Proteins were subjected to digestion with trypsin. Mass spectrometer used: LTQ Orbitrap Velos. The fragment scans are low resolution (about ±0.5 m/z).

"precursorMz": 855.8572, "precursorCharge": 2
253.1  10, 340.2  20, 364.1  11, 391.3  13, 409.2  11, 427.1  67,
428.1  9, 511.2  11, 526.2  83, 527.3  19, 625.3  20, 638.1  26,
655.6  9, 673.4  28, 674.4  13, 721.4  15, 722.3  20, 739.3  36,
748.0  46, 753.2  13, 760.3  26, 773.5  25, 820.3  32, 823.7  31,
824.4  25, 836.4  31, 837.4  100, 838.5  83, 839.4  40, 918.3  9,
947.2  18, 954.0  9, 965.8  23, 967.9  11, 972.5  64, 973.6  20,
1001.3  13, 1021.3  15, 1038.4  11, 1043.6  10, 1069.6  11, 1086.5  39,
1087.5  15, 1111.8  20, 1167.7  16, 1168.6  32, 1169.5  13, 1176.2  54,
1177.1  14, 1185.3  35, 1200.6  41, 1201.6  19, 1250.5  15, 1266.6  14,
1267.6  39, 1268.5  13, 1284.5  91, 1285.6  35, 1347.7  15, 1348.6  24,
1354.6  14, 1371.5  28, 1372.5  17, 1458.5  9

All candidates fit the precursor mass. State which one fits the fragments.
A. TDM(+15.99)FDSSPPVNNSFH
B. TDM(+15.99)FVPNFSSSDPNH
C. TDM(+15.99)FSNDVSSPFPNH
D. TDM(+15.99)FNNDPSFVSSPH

Pick D, TDM(+15.99)FNNDPSFVSSPH. The number of matched b and y ions is 6 for A, 6 for B, 6 for C and 20 for D.

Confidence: very strong, 99%
Ions assigned: b11 at 1284.5, y5 at 526.2, y4 at 427.1, y9 at 972.5, y13 2+ at 748.0, y11 at 1200.6, y10 at 1086.5, b6 at 739.3, b11 isotope at 1285.6, b10 at 1185.3, b12 at 1371.5, y6 at 673.4, y7 at 760.3, y9 isotope at 973.6, b5 at 625.3, b6-NH3 at 722.3, y3 at 340.2, y5 isotope at 527.3, y11 isotope at 1201.6, b12 isotope at 1372.5, y12 at 1347.7, y10 isotope at 1087.5, b9-NH3 at 1021.3, b6-H2O at 721.4, b11-H2O at 1266.6, b12-NH3 at 1354.6, y4-H2O at 409.2, b9 at 1038.4, b3 at 364.1, b4 at 511.2, y2 at 253.1, y4 isotope at 428.1, b13 at 1458.5